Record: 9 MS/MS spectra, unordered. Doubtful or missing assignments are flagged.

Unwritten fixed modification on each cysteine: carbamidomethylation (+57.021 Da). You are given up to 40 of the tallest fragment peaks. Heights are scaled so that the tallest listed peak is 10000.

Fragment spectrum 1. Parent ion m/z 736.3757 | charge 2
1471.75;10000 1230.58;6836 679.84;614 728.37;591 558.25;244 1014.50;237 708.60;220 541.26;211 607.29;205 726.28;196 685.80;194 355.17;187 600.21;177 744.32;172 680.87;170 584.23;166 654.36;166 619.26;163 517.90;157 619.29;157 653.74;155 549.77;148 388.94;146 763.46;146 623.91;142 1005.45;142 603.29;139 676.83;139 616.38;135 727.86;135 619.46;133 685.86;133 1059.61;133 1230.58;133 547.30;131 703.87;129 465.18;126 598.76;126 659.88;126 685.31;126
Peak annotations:
y5	619.26
y8 +EEK	1005.45
y10 +PQ	1230.58
y11++ +K	679.84
y9-H2O++	558.25
precursor-NH3++	727.86
Possible peptides: {"LKPQEEKAEEDR": 0.85, "something else": 0.15}
Precursor error: +3.7 ppm
Residues the ladder does not order: P3-Q4, E5-K7, A8-R12

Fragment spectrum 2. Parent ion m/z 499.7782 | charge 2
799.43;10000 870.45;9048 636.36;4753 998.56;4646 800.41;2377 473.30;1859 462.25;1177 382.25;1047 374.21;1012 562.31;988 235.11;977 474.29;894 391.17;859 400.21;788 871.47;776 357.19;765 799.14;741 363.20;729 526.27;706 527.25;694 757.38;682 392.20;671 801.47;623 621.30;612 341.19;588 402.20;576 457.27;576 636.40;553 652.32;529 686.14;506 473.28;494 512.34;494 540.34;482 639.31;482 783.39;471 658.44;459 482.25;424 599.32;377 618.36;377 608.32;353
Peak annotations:
y3 +QAR	374.21
y4 +V	473.28
y5 +Y	636.36
y6 +Y	799.43
y6++	400.21
y7 +A	870.45
b3 +KAY	363.20
b4 +Y	526.27
y3-NH3	357.19
b5-NH3	608.32
Possible peptides: {"KAYYVQAR": 0.98}
Precursor error: +7.3 ppm
Species: Arabidopsis thaliana
Residues the ladder does not order: Q6-R8

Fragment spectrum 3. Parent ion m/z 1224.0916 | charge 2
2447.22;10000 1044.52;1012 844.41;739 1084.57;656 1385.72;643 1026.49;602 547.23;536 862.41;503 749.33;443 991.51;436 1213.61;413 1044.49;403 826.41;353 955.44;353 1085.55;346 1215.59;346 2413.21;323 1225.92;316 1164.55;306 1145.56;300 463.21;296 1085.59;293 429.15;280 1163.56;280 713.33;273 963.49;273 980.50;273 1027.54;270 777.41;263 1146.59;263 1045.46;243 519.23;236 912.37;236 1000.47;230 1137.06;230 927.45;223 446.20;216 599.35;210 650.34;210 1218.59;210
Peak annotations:
y9	1084.57
y10 +E	1213.61
y12 +TA	1385.72
b5	547.23
b7 +TT	749.33
b8 +L	862.41
b11 +TVT	1163.56
b8-H2O	844.41
b10-H2O	1044.49
b11-H2O	1145.56
a5	519.23
precursor-NH3++	1215.59
precursor	2447.22
Possible peptides: {"EGCTVTTLTVTAEPQNWQNAVK": 0.90}
Precursor error: -4.6 ppm
Residues the ladder does not order: E1-V5, T9-V10, P14-K22

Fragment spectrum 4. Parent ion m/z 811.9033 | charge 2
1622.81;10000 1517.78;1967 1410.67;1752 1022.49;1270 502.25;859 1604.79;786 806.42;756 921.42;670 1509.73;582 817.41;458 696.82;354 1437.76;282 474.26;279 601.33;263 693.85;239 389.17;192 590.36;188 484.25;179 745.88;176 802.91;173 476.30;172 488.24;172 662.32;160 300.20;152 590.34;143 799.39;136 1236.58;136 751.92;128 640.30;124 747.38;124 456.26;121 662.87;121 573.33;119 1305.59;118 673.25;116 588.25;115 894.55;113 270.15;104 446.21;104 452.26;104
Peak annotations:
y5	476.30
y6 +N	590.34
y8 +SE	806.42
y9 +D	921.42
y10 +T	1022.49
y12 +DV	1236.58
y13++ +S	662.32
y14 +S	1410.67
y15 +V	1509.73
b3 +LVS	300.20
b5 +SD	502.25
b6 +V	601.33
b8 +TD	817.41
y13-H2O	1305.59
y14-H2O++	696.82
b5-H2O	484.25
b8-H2O	799.39
a5	474.26
a6	573.33
precursor-H2O++	802.91
precursor	1622.81
Possible peptides: {"LVSSDVTDSENGSKGK": 0.90}
Precursor error: +7.7 ppm
Residues the ladder does not order: S9-E10, G12-K16

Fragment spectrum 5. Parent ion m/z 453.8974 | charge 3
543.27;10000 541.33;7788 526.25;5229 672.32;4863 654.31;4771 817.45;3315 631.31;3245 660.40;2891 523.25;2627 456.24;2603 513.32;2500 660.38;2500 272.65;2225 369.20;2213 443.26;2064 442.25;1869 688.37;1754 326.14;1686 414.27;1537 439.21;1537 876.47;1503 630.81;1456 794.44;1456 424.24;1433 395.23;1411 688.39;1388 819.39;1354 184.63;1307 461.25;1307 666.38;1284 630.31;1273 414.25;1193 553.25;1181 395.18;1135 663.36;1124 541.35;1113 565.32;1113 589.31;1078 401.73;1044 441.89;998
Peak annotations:
y3 +HGR	369.20
y4 +S	456.24
y5 +S	543.27
y6 +E	672.32
y7 +F	819.39
y11++	630.81
b4	442.25
b6 +VF	688.37
y4-NH3	439.21
y5-NH3	526.25
y6-H2O	654.31
b4-H2O	424.24
a4	414.25
Possible peptides: {"VGREVFESSHGR": 0.99}
Precursor error: +0.9 ppm
Species: Arabidopsis thaliana
Residues the ladder does not order: G2-E4, H10-R12

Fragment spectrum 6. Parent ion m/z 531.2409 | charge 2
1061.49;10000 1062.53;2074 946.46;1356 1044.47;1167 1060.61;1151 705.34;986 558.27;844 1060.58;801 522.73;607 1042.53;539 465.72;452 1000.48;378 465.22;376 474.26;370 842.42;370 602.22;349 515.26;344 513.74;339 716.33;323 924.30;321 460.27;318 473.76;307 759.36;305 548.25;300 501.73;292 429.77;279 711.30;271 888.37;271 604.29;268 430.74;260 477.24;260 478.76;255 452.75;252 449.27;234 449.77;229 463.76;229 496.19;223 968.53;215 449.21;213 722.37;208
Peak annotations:
y5	722.37
y7 +SH	946.46
b5	602.22
y4-NH3	558.27
y5-NH3	705.34
y7-NH3++	465.22
precursor-NH3++	522.73
Possible peptides: {"DSHFDRER": 0.90}
Precursor error: -1.3 ppm
Residues the ladder does not order: S2-H3, F4-D5, R6-R8

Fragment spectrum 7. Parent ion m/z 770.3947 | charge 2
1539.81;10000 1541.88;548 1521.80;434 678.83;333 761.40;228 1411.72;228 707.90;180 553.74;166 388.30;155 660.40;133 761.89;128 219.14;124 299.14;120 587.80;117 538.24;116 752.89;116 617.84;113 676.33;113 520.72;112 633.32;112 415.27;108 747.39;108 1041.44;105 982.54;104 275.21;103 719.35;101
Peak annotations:
y2 +KK	275.21
y3 +I	388.30
precursor-H2O++	761.40
precursor-NH3++	761.89
Possible peptides: {"SMREEGGYEIIKK": 0.60, "something else": 0.40}

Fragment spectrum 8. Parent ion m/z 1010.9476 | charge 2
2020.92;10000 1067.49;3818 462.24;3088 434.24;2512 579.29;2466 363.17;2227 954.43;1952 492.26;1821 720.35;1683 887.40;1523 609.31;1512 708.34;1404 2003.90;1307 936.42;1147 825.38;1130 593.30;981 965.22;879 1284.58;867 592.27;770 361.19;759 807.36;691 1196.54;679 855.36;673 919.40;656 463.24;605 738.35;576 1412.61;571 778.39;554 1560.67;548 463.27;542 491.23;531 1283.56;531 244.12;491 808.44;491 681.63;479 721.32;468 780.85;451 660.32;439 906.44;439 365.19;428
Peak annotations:
y4	492.26
y5 +S	579.29
y6 +E	708.34
y9 +PDF	1067.49
y10 +E	1196.54
y11 +S	1283.56
y12 +E	1412.61
b3 +TFN	363.17
b4 +V	462.24
b5 +F	609.31
b6 +E	738.35
b7 +S	825.38
b8 +E	954.43
b5-NH3	592.27
b6-H2O	720.35
b6-NH3	721.32
b7-H2O	807.36
b8-H2O	936.42
a4	434.24
internal FNV	361.19
Possible peptides: {"TFNVFESEPDFESPYGR": 0.99}
Precursor error: -2.2 ppm
Residues the ladder does not order: T1-N3, P9-F11, P14-R17

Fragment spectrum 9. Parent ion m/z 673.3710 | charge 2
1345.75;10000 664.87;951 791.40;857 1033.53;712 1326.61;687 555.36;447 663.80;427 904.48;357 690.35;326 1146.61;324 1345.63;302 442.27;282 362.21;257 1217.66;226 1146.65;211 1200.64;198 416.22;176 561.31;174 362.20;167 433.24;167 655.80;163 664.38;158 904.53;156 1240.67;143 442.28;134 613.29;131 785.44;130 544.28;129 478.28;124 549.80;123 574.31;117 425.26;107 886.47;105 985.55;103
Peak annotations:
y3 +NTK	362.20
y4 +A	433.24
y5 +Q	561.31
y6 +E	690.35
y7 +T	791.40
y8 +L	904.48
y9 +E	1033.53
y10 +I	1146.61
y11 +A	1217.66
b4	442.27
b5 +L	555.36
b7 +TE	785.44
b10++ +QAN	549.80
y4-NH3	416.22
y5-NH3	544.28
y8-H2O	886.47
y11-NH3	1200.64
precursor-H2O++	664.38
precursor-NH3++	664.87
precursor	1345.75
Possible peptides: {"KAIELTEQANTK": 0.99}
Precursor error: +1.9 ppm
Species: Arabidopsis thaliana
Residues the ladder does not order: T11-K12

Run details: Derived from Arabidopsis thaliana. Seedling proteins extracted in sucrose/Tris buffer, anti-GFP magnetic bead immunoprecipitation, DTT reduction, iodoacetamide alkylation, trypsin digestion; Easy-nLC 1200 coupled to timsTOF Pro LC-MS/MS. Recorded for this sample: material: seedlings; time: 10 days; extract: anti-GFP immunoprecipitation. Protein cleavage by trypsin. The peptide ions were fragmented by CID; the mass spectrometer was timsTOF Pro.